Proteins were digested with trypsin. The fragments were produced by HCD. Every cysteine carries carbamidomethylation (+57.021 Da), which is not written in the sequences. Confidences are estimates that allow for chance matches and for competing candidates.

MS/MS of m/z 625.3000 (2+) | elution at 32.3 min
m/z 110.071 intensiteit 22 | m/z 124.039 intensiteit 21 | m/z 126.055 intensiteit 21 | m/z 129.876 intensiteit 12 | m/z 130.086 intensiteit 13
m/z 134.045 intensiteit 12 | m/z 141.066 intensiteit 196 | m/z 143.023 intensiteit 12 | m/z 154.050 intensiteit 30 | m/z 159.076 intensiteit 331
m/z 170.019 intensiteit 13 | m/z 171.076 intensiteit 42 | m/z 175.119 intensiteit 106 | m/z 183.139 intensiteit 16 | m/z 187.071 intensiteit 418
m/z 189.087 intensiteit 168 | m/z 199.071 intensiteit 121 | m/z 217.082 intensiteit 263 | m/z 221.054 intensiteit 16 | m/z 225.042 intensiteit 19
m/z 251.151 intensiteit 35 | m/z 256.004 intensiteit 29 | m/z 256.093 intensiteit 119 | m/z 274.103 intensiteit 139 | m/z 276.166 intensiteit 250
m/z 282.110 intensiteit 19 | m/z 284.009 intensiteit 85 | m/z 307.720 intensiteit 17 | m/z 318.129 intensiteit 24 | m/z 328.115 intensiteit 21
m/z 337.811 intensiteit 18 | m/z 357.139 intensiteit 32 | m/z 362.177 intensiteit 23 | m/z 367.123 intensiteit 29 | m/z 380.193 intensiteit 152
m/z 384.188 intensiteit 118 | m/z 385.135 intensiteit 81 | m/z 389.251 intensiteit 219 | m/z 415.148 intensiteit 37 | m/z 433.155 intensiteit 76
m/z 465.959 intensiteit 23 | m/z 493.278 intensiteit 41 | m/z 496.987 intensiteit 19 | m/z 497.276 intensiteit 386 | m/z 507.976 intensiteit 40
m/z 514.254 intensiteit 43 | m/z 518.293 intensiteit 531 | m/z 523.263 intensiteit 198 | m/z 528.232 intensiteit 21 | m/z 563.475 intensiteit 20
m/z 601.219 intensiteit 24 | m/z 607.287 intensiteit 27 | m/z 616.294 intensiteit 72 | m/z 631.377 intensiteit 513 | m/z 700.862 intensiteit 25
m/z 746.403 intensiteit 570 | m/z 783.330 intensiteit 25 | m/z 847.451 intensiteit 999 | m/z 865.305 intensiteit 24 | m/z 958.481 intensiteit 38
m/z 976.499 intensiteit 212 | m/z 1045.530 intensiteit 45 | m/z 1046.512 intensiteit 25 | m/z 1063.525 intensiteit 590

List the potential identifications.
GESQ[Deamidated]TDIEITR
Estimated probability: 99%

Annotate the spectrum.
y7 = 847.451 | y9 = 1063.525 | y6 = 746.403 | y4 = 518.293 | y5 = 631.377 | b2 = 187.071 | a2 = 159.076 | internal ES = 217.082 | y2 = 276.166 | y3 = 389.251 | y8 = 976.499 | y9-H2O++ = 523.263 | internal ES-CO = 189.087 | b3 = 274.103 | internal ES-H2O = 199.071 | b3-H2O = 256.093 | y1 = 175.119 | b4-H2O = 385.135 | internal SQ[Deamidated]TD = 433.155 | precursor-H2O++ = 616.294 | y8-H2O = 958.481 | internal SQ[Deamidated]T = 318.129

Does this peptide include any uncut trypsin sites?
Missed cleavages: none.

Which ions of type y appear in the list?
y1, y2, y3, y4, y5, y6, y7, y8 and y9.

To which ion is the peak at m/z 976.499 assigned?
Peak at m/z 976.499, assigned y8: the last 8 residues (QTDIEITR), charge 1+.

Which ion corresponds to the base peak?
m/z 847.451 is y7: the last 7 residues (TDIEITR), charge 1+.